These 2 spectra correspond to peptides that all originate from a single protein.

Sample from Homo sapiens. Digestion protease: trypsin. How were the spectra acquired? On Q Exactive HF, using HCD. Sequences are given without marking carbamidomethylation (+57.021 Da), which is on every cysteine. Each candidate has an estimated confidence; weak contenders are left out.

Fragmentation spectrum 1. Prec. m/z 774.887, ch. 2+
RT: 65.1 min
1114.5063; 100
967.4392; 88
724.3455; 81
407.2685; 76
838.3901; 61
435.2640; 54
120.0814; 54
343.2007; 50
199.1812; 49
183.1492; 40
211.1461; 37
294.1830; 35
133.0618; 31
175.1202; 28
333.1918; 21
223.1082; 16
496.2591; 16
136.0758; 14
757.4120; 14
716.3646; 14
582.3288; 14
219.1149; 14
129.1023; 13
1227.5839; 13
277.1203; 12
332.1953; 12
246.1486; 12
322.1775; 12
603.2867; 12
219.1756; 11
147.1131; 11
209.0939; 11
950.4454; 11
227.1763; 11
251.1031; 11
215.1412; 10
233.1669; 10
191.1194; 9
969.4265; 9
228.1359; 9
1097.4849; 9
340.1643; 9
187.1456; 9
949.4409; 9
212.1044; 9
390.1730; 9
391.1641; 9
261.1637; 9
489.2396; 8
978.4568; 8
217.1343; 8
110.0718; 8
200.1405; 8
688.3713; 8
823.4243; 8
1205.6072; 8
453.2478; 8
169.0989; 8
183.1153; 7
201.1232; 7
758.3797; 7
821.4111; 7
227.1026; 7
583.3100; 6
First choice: [-17.0265]-QPIIFENPMYSAR [high]
Fragment annotation: 120.0814 Imm-F; 136.0758 Imm-Y; 175.1202 y1; 183.1492 internal-PI-CO; 199.1812 internal-II-CO; 209.0939 b2; 211.1461 internal-PI; 212.1044 internal-NP; 223.1082 internal-YS-CO; 227.1763 internal-II; 233.1669 internal-IF-CO; 251.1031 internal-YS; 261.1637 internal-IF; 277.1203 internal-FE; 294.1830 a3; 322.1775 b3; 333.1918 y3; 391.1641 internal-FEN; 407.2685 a4; 435.2640 b4; 496.2591 y4; 582.3288 b5; 724.3455 y6; 838.3901 y7; 949.4409 y8-H2O; 967.4392 y8; 1097.4849 y9-NH3; 1114.5063 y9; 1227.5839 y10

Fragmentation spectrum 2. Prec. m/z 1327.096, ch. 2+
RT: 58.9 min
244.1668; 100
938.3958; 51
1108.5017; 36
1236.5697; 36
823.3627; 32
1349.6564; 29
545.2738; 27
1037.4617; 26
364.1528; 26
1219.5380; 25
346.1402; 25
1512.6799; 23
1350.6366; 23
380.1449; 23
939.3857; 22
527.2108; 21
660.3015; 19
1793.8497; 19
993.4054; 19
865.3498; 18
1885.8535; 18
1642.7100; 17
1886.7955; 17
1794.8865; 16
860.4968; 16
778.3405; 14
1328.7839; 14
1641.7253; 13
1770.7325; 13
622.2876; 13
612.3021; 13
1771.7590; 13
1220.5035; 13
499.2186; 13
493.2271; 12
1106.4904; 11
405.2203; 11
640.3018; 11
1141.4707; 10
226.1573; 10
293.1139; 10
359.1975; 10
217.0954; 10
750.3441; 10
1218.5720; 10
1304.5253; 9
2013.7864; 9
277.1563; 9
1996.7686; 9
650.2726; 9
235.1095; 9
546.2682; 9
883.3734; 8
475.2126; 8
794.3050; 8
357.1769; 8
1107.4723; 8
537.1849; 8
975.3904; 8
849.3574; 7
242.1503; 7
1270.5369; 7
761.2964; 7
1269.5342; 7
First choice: FSEYLQDEEYIQAVDYDWDPK [high]
Fragment annotation: 217.0954 b2-H2O; 226.1573 y2-H2O; 235.1095 b2; 242.1503 internal-LQ; 244.1668 y2; 277.1563 internal-YL; 293.1139 internal-EY; 346.1402 b3-H2O; 357.1769 internal-LQD; 359.1975 y3; 364.1528 b3; 380.1449 internal-SEY; 499.2186 a4; 527.2108 b4; 537.1849 internal-DEEY; 545.2738 y4; 612.3021 a5; 622.2876 b5-H2O; 640.3018 b5; 660.3015 y5; 750.3441 b6-H2O; 823.3627 y6; 883.3734 b7; 938.3958 y7; 1037.4617 y8; 1108.5017 y9; 1141.4707 b9; 1219.5380 y10-NH3; 1236.5697 y10; 1304.5253 b10; 1349.6564 y11; 1512.6799 y12; 1641.7253 y13

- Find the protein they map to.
  Low-density lipoprotein receptor-related protein 2 (LRP2, P98164).